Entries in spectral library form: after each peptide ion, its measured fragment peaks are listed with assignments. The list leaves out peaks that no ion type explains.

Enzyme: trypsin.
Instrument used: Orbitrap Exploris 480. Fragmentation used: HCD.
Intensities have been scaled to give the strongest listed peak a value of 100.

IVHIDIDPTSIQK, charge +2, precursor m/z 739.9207
101.071 ... 6 "imm(Q)",
110.072 ... 41 "imm(H)",
129.103 ... 14 "y1-H2O",
130.087 ... 5 "y1-NH3",
147.113 ... 11 "y1",
173.129 ... 2 "int SI-CO",
185.166 ... 11 "a2",
201.124 ... 2 "int SI",
213.161 ... 3 "b2",
223.157 ... 14 "int HI-CO",
237.135 ... 6 "int VH",
242.150 ... 2 "int IQ",
251.152 ... 20 "int HI",
257.162 ... 9 "y2-H2O",
258.146 ... 13 "y2-NH3",
268.129 ... 1 "int PTS-H2O",
275.173 ... 14 "y2",
286.141 ... 2 "int PTS",
332.209 ... 4 "b3-H2O",
350.220 ... 75 "b3",
366.179 ... 7 "int HID",
388.257 ... 7 "y3",
435.311 ... 5 "a4",
452.252 ... 2 "b8^2+",
463.306 ... 13 "b4",
475.289 ... 8 "y4",
479.262 ... 3 "int HIDI",
527.284 ... 3 "int PTSIQ",
537.285 ... 5 "b10-H2O^2+",
578.333 ... 15 "b5",
624.832 ... 2 "y11-H2O^2+",
625.329 ... 4 "y11-NH3^2+",
633.841 ... 100 "y11^2+",
655.386 ... 3 "y6-H2O",
656.367 ... 3 "y6-NH3",
673.392 ... 63 "y6",
683.377 ... 10 "y12^2+",
691.419 ... 8 "b6",
788.421 ... 16 "y7",
806.444 ... 27 "b7",
901.503 ... 12 "y8",
986.534 ... 2 "b9-H2O",
999.508 ... 3 "y9-NH3",
1004.555 ... 3 "b9",
1016.532 ... 62 "y9",
1073.569 ... 10 "b10-H2O",
1091.581 ... 7 "b10",
1112.593 ... 2 "y10-NH3",
1129.616 ... 46 "y10",
1186.664 ... 6 "b11-H2O",
1204.668 ... 4 "b11",
1266.677 ... 13 "y11",
1332.723 ... 3 "b12"
Chance of being right: 0.99